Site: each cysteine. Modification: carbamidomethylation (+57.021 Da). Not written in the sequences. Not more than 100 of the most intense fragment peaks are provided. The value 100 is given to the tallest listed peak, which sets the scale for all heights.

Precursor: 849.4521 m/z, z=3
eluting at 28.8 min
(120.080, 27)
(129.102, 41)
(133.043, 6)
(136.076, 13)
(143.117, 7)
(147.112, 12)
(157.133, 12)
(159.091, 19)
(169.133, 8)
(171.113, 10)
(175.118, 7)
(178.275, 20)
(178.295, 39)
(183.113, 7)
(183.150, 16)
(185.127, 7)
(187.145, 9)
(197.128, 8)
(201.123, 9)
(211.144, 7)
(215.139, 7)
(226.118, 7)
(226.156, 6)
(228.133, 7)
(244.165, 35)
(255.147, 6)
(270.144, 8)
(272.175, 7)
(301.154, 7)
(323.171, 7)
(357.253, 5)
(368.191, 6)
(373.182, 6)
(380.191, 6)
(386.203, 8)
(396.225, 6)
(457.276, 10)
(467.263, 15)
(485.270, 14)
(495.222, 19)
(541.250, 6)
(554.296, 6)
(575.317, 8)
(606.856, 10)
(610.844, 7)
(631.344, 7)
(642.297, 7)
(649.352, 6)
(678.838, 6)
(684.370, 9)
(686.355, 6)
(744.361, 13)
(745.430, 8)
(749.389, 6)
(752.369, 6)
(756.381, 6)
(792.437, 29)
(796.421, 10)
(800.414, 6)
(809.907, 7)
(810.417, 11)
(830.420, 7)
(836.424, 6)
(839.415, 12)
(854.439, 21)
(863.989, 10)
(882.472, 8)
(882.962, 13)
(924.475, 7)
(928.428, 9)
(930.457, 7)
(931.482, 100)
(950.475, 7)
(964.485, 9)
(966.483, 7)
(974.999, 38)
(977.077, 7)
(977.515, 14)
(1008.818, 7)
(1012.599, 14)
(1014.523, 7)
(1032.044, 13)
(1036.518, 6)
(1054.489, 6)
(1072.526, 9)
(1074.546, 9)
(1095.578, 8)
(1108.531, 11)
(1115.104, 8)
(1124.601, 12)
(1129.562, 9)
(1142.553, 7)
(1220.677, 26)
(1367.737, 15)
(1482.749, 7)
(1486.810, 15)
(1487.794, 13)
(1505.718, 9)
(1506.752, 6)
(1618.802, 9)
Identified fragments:
ion	m/z
y1 +K	147.112
y2 +P	244.165
y3 +L	357.253
y5 +SM	575.317
y7 +GL	745.430
y8 +H	882.472
y12	1220.677
y12^2	610.844
y13 +F	1367.737
y13^2	684.370
y14 +D	1482.749
y17^2 +PAG	854.439
y18^2 +G	882.962
y19^2 +P	931.482
y20^2 +S	974.999
y23^2 +SVL	1124.601
b2 +AL	185.127
b5 +GGS	386.203
b6 +V	485.270
y1-H2O	129.102
y2-H2O	226.156
y20-NH3^2	966.483
b5-H2O	368.191
b6-H2O	467.263
b22-H2O^2	977.515
a2	157.133
a6	457.276
GPA internal	226.118
LGG internal	228.133
PGPA internal	323.171
PGPAG internal	380.191
PGPAGD internal	495.222
imm. F	120.080
Top hit: ALGGSVLSPGPAGDFPGALHGLSMLPK (prob. 99%)
Calculated mass: 2545.3363 Da
Intensity explained: 46%
From protein: Adenosine deaminase domain-containing protein 2 (Adad2, Q9D5P4)
Precursor neutral mass: 2545.334 Da
Order not shown by the fragments: A1-L2, P11-G13, P16-L19, G21-L22, S23-M24

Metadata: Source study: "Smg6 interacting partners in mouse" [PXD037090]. The sample originates from Mus musculus. Experimental condition: material: chromatoid body from testis; genotype: Smg6 germ-cell conditional knockout (Ngn3-Cre); extract: DDX4 immunoprecipitation (chromatoid body isolation). The protease used was trypsin. Instrument: LTQ Orbitrap Elite; fragmentation: HCD.